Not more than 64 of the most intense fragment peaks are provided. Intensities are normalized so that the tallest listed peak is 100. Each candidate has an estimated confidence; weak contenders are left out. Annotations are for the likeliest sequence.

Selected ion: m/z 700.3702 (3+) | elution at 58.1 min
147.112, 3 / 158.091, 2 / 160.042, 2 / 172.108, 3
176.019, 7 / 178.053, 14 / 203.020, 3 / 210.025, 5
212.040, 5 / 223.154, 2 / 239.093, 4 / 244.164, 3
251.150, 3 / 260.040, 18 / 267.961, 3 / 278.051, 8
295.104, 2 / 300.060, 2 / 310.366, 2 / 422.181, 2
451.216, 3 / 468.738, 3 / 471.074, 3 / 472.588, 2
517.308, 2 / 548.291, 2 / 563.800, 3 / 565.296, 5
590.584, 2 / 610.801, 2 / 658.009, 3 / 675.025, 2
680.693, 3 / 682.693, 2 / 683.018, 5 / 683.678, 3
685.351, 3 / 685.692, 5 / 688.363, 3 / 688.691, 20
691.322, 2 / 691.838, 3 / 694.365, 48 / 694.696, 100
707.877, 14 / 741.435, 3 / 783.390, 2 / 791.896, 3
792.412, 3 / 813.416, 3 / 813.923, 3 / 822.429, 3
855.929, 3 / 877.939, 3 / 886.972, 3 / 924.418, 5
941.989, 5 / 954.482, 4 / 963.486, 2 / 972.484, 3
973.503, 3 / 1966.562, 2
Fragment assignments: y4 517.308 | y9 973.503 | y12 2+ 707.877 | b6 685.351 | b9 2+ 563.800 | b14 2+ 791.896 | b15 2+ 855.929 | y1-NH3 158.091 | y7-H2O 813.416 | y15-NH3 2+ 877.939 | y16-NH3 2+ 941.989 | b14-NH3 2+ 783.390 | b17-NH3 2+ 954.482 | a2 172.108 | precursor-H2O 3+ 694.365 | precursor-NH3 3+ 694.696
Proposed peptide: QAKELDRERAAANEQLTR [uncertain, 60%]

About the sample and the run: Organisms in this study: Homo sapiens and Mus musculus. The proteins were cleaved with trypsin. Measurements were performed with Q Exactive as the instrument.